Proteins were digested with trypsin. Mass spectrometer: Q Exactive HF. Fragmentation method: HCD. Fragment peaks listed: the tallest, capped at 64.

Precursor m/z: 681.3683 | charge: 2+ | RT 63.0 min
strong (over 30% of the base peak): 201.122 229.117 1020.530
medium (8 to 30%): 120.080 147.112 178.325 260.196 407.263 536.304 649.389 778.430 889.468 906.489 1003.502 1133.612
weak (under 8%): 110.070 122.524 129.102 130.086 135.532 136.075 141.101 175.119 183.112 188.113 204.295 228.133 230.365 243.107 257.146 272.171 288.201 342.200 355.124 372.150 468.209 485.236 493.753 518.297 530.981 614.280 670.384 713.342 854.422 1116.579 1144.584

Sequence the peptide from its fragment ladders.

The neutral mass calculated from the precursor m/z 681.3683 and charge 2+ is 1360.722 Da.

y ladder from the C-terminus, baseline water + proton = 19.018:
y1 147.112: +128.094 = K
y2 260.196: +113.084 = L/I
y3 407.263: +147.067 = F
y4 536.304: +129.041 = E
y5 649.389: +113.085 = L/I
y6 778.430: +129.041 = E
y7 906.489: +128.059 = Q
y8 1020.530: +114.041 = N
y9 1133.612: +113.082 = L/I
The gap from the last y ion to the whole peptide (MH+) is 228.12, which corresponds to a gap that fits D + L/I, or E + V (order open)

b ladder, read from the N-terminal end, beginning with a proton (1.007):
b2 229.117: +228.110 = a gap that fits D + L/I, or E + V, or M + P (order open)
b3 342.200: +113.083 = L/I
b? 713.342: +371.142 = a gap (residues unknown)

Putting the steps together: <gap 228.110>LNQELEFLK. This is not a full sequence. Leu and Ile weigh the same, so both are written L.

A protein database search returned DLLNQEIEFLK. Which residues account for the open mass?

DL weighs 228.111, for the gap of 228.110.
Its calculated mass is 1360.724 Da, and the precursor gives 1360.722.

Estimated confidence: 0.99
What each peak is: F immonium at 120.08, y1-H2O at 129.10, y1-NH3 at 130.09, y1 at 147.11, a2 at 201.12, internal-LN at 228.13, b2 at 229.12, internal-NQ at 243.11, y2 at 260.20, b3 at 342.20, internal-NQE at 372.15, y3 at 407.26, internal-LNQE at 485.24, y4-H2O at 518.30, y4 at 536.30, y5 at 649.39, b6 at 713.34, y6 at 778.43, y7-NH3 at 889.47, y7 at 906.49, y8-NH3 at 1003.50, y8 at 1020.53, y9-NH3 at 1116.58, y9 at 1133.61